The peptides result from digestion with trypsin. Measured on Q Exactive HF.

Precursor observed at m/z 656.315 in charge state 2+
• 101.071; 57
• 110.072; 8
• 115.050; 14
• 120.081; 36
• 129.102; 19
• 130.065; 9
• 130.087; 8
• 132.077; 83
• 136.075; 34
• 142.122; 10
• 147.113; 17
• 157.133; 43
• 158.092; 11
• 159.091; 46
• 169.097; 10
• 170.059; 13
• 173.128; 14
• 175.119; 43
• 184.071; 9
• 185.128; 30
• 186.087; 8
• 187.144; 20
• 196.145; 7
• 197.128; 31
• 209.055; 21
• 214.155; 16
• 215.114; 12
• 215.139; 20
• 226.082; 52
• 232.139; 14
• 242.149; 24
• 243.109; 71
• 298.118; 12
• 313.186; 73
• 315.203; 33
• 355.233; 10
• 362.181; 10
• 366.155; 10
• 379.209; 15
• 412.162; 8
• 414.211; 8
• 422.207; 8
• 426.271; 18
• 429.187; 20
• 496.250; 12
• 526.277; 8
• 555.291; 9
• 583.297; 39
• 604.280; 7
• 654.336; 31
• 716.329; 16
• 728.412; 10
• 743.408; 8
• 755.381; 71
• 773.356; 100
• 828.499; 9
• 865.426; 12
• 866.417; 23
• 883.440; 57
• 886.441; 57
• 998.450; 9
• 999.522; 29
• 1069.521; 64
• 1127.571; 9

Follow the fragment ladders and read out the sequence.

A precursor at m/z 656.315 with charge 2+ means a neutral mass of 1310.615 Da.

y series, reading in from the C-terminus, initial value water plus a proton (19.018):
y1 175.119: +156.101 = R
y2 232.139: +57.020 = G
y3 379.209: +147.070 = F
y4 526.277: +147.068 = F
y5 583.297: +57.020 = G
y6 654.336: +71.039 = A
y7 755.381: +101.045 = T
y8 883.440: +128.059 = Q
y9 1069.521: +186.081 = W
How far from the last y ion to MH+? 242.10 = a gap that fits N + Q (order open)

b series, N-terminal residue first, counted from a proton (1.007):
b2 243.109: +242.102 = a gap that fits N + Q (order open)
b3 429.187: +186.078 = W

These steps get as far as (242.102 Da)WQTAGFFGR, leaving the gaps open.

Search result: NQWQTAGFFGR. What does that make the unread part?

NQ accounts for the 242.102 gap (calc. 242.102).
The peptide's calculated mass is 1310.616 Da.

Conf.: 0.99
Peak labels:
mz,ion
175.119,y1
232.139,y2
379.209,y3
526.277,y4
583.297,y5
654.336,y6
755.381,y7
883.440,y8
1069.521,y9
243.109,b2
429.187,b3
158.092,y1-NH3
362.181,y3-NH3
865.426,y8-H2O
866.417,y8-NH3
226.082,b2-NH3
412.162,b3-NH3
215.114,a2
101.071,imm(Q)
120.081,imm(F)
159.091,imm(W)